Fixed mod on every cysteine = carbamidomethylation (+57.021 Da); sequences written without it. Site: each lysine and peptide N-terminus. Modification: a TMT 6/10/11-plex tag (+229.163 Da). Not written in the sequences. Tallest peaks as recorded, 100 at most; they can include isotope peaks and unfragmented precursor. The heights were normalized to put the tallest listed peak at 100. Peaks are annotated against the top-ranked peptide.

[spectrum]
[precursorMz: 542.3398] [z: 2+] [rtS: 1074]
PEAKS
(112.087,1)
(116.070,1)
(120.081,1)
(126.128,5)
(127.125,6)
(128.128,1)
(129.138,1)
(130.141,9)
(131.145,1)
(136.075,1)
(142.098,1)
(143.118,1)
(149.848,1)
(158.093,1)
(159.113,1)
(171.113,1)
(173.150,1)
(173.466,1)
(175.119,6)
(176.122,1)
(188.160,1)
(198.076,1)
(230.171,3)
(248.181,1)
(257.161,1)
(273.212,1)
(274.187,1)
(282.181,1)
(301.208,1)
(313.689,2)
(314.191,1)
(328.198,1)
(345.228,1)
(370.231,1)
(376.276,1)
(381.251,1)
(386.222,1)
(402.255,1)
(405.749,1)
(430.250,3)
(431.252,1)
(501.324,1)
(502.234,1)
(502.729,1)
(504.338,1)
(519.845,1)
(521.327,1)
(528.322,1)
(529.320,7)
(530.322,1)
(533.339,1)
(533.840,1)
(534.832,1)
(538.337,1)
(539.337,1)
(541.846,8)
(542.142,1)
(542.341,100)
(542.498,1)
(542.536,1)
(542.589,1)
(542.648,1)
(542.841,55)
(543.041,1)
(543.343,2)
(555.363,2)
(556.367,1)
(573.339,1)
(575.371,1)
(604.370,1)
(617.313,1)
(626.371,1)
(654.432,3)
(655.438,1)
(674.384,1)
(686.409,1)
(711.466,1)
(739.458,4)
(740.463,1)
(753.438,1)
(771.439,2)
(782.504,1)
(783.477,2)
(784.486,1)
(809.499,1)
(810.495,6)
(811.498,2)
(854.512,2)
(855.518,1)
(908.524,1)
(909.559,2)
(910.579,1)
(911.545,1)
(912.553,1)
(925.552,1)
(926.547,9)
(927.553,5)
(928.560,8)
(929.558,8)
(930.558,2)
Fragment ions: 112.09 -> immonium R-NH3, 126.13 -> reporter, 127.13 -> reporter, 128.13 -> reporter, 129.14 -> reporter, 130.14 -> reporter, 131.15 -> reporter, 143.12 -> internal-AV-CO, 158.09 -> y1-NH3, 171.11 -> internal-AV, 175.12 -> y1, 176.12 -> y1 13C, 230.17 -> intact tag, 257.16 -> y2-NH3, 273.21 -> a1, 274.19 -> y2, 282.18 -> internal-PLA, 301.21 -> b1, 328.20 -> y3-NH3, 345.23 -> y3, 381.25 -> internal-VPLA, 402.26 -> a2, 430.25 -> b2, 431.25 -> b2 13C, 501.32 -> a3, 529.32 -> b3, 530.32 -> b3 13C, 533.34 -> parent-H2O++, 533.84 -> parent-H2O++ 13C, 538.34 -> y5-NH3, 539.34 -> y5-NH3 13C, 542.34 -> parent++, 555.36 -> y5, 556.37 -> y5 13C, 626.37 -> b4, 654.43 -> y6, 655.44 -> y6 13C, 711.47 -> a5, 739.46 -> b5, 740.46 -> b5 13C, 782.50 -> a6, 783.48 -> y7, 784.49 -> y7 13C, 810.50 -> b6, 811.50 -> b6 13C, 909.56 -> b7
ID: AEVPLAVR (confident, 99%)
Mods: only the fixed ones; Chemical formula: C46[13C]4H87N12[15N]O13; Theoretical neutral mass: 1082.6651 Da; Mass error: -0.0 ppm; Share of listed intensity explained: 60%; Cleavages seen: 7 of 7; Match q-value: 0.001; Organism: Chlamydomonas reinhardtii; Neutral mass: 1082.665 Da; Residues whose order the peaks leave open: none

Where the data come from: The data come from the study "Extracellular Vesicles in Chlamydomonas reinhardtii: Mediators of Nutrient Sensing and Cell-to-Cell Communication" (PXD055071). The sample comes from Chlamydomonas reinhardtii. Sample details: material: extracellular vesicles from culture medium. Proteins were proteolysed with trypsin. Instrument: Orbitrap Fusion; fragmentation: HCD.